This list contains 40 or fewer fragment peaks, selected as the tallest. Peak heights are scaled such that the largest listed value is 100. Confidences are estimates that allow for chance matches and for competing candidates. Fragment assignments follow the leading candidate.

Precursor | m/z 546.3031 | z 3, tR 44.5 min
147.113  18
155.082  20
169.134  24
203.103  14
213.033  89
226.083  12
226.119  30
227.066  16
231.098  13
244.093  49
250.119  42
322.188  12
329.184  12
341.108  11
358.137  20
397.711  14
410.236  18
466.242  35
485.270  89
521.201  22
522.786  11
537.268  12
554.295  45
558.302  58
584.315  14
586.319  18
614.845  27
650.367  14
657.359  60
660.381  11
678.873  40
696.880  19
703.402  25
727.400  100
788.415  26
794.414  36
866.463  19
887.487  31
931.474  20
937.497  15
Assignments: 147.113 y1+; 788.415 y7+; 887.487 y8+; 554.295 b5+; 485.270 y9-NH3++; 537.268 b5-NH3+
Top candidate: KEPAQPVVGEQVLDK
Certainty: fairly high
Alternative assignments: none close
Formula: C72H121N19O24; Monoisotopic mass: 1635.8832 Da; Precursor error: +2.6 ppm; Explained intensity: 19%; Cleavages seen: 4 of 14; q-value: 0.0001; Protein: Protein 4.1 (EPB41L2, A0A3Q1LWK1); Location: 100-114; Species: Bos taurus; Stretches of unproven order: K1-Q5, P6-V7, G9-D14

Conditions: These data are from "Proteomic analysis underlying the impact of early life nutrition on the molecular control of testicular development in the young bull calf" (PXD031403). Sample: Bos taurus. Sample details: material: testes parenchyma. The digestion used trypsin. Note that the data were acquired on Q Exactive with HCD fragmentation.